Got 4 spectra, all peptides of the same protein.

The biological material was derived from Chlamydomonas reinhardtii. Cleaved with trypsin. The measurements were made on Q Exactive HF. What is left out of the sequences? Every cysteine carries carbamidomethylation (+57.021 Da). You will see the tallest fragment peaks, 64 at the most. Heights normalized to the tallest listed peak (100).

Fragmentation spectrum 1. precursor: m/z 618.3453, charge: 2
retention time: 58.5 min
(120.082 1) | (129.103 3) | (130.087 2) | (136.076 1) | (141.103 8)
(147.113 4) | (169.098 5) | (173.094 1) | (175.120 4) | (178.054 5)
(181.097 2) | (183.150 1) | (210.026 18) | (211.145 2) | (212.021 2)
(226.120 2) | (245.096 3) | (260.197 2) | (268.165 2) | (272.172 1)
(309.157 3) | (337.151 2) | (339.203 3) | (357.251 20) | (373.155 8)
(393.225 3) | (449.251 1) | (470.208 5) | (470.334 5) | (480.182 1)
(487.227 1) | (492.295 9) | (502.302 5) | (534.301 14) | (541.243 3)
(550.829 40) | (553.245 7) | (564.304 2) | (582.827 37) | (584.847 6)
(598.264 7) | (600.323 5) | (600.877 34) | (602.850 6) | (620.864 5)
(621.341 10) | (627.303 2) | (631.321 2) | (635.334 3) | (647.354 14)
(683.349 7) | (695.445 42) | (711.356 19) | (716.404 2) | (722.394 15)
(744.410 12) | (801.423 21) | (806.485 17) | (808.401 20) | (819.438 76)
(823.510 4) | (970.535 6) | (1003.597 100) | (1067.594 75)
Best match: APPM(ox)QPQLPLK
Probability correct: 99%
Annotation: 129.103: y1-H2O; 130.087: y1-NH3; 141.103: a2; 147.113: y1; 169.098: b2; 260.197: y2; 339.203: internal-PQL; 357.251: y3; 373.155: internal-PM(ox)Q; 470.208: internal-PPM(ox)Q; 470.334: y4; 502.302: y9-CH4SO++; 534.301: y9++; 541.243: b5; 550.829: y10-CH4SO++; 582.827: y10++; 598.264: internal-PM(ox)QPQ; 695.445: y6; 711.356: internal-PM(ox)QPQL; 806.485: y7-NH3; 823.510: y7; 970.535: y8; 1003.597: y9-CH4SO; 1067.594: y9

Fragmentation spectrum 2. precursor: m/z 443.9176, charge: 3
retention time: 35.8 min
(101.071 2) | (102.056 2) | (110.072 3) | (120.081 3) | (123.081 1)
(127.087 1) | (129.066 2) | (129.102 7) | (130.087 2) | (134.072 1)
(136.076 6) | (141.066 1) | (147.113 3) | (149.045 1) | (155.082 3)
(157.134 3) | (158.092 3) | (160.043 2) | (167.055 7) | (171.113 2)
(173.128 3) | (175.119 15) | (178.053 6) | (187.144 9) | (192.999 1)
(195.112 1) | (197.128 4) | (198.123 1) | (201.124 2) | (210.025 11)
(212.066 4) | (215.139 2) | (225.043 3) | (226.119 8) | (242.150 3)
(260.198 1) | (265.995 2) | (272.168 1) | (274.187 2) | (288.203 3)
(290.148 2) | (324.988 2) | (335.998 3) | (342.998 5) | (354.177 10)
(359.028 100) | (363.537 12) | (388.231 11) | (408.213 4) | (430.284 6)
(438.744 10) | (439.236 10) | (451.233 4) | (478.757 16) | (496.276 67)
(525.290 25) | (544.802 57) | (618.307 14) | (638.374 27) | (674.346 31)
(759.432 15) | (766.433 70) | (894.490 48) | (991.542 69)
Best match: GALPPQQLHNVR
Probability correct: 99%
Annotation: 101.071: a2; 110.072: imm. H; 129.066: b2; 158.092: y1-NH3; 175.119: y1; 195.112: internal-PP; 198.123: internal-PQ-CO; 226.119: internal-PQ; 242.150: b3; 274.187: y2; 354.177: internal-PQQ; 363.537: y9+++; 388.231: y3; 439.236: y7-NH3++; 451.233: internal-PPQQ; 496.276: y8++; 525.290: y4; 544.802: y9++; 638.374: y5; 766.433: y6; 894.490: y7; 991.542: y8

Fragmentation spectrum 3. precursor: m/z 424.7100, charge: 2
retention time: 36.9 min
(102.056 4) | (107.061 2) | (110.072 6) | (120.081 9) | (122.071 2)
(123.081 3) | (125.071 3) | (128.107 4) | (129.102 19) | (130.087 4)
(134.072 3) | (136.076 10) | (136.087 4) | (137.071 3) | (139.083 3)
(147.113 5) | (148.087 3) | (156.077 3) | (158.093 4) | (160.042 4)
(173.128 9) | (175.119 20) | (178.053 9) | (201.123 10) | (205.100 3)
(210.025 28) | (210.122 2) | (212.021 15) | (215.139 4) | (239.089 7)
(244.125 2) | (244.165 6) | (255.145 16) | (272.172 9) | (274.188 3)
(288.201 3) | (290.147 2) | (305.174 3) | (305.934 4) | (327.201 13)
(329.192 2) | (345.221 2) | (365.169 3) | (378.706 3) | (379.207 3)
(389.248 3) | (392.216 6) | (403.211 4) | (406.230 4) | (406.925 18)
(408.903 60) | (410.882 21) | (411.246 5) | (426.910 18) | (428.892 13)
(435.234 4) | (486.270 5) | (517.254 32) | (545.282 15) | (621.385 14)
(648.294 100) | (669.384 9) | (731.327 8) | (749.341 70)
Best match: VTMNMPR
Probability correct: 99%
Annotation: 158.093: y1-NH3; 173.128: a2; 175.119: y1; 201.123: b2; 255.145: y2-NH3; 272.172: y2; 403.211: y3; 517.254: y4; 648.294: y5; 731.327: y6-H2O; 749.341: y6

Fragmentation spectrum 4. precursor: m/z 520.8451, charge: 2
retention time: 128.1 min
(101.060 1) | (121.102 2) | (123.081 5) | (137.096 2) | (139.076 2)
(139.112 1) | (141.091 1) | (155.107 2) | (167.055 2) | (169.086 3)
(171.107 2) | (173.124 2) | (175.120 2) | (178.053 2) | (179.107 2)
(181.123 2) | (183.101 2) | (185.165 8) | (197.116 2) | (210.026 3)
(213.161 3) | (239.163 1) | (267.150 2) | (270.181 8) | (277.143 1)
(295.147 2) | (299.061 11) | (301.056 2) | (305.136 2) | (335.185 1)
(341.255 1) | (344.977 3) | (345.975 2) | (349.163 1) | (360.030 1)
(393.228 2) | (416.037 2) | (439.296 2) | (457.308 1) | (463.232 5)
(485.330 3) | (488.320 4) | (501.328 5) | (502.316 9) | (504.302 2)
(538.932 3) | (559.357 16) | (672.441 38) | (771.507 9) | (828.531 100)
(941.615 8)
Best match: VLGVLASILR
Probability correct: 99%
Annotation: 175.120: y1; 185.165: a2; 213.161: b2; 270.181: b3; 488.320: y4; 559.357: y5; 672.441: y6; 771.507: y7; 828.531: y8; 941.615: y9

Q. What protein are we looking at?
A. Phosphodiesterase (CHLRE_13g603000v5, A0A2K3D180).

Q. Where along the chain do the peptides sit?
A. VLGVLASILR (2-11), GALPPQQLHNVR (41-52), VTMNMPR (368-374), APPMQPQLPLK (462-472).

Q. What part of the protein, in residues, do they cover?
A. Of the 484 residues in the protein, the peptides cover 40, or 8%.